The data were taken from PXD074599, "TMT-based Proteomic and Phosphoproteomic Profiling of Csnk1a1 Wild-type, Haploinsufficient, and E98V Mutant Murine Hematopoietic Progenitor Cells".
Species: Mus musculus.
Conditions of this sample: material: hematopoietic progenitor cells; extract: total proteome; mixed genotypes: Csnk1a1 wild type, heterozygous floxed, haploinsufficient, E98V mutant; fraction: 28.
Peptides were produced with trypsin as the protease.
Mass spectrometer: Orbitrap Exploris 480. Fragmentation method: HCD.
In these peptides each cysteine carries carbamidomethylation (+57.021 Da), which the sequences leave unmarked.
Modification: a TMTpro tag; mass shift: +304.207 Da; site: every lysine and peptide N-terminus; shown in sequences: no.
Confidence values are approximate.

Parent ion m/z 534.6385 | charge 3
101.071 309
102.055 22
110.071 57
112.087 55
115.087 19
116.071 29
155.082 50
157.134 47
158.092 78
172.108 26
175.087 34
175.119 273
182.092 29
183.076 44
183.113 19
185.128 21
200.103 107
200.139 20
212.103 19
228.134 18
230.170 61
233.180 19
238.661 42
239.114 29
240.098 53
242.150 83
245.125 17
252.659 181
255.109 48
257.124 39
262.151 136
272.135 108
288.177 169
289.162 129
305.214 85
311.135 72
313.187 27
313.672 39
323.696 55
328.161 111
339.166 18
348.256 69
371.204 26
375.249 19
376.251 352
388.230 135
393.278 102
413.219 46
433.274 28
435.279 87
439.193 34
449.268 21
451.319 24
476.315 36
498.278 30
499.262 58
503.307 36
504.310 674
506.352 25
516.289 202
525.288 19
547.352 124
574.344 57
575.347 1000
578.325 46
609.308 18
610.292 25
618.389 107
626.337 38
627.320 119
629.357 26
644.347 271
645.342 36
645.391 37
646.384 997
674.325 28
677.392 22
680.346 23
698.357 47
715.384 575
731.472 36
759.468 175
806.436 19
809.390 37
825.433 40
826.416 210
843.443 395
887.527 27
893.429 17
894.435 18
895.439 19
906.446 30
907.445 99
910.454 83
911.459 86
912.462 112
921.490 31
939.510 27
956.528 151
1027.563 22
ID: AQAALQAQQVNR (confidence 99%)
Modified residues: only the fixed ones
Theoretical neutral mass: 1600.8970 Da
Explained intensity: 74%
Backbone bonds with an ion: 11 of 11
Species: Mus musculus
Order not shown by the fragments: none
Ion assignments: 101.071 [Q immonium], 112.087 [R-NH3 immonium], 157.134 [AL-CO internal], 158.092 [y1-NH3], 172.108 [QA-CO internal], 175.119 [y1], 185.128 [AL internal], 200.103 [QA internal], 200.139 [QV-CO internal], 228.134 [QV internal], 242.150 [LQ internal], 257.124 [QQ internal], 272.135 [y2-NH3], 289.162 [y2], 305.214 [tag ion], 313.187 [ALQ internal], 328.161 [QAQ internal], 348.256 [a1], 371.204 [y3-NH3], 376.251 [b1], 388.230 [y3], 476.315 [a2], 498.278 [y4-H2O], 499.262 [y4-NH3], 504.310 [b2], 516.289 [y4], 547.352 [a3], 575.347 [b3], 618.389 [a4], 627.320 [y5-NH3], 629.357 [b4-NH3], 644.347 [y5], 646.384 [b4], 698.357 [y6-NH3], 715.384 [y6], 731.472 [a5], 759.468 [b5], 826.416 [y7-NH3], 843.443 [y7], 887.527 [b6], 956.528 [y8], 1027.563 [y9]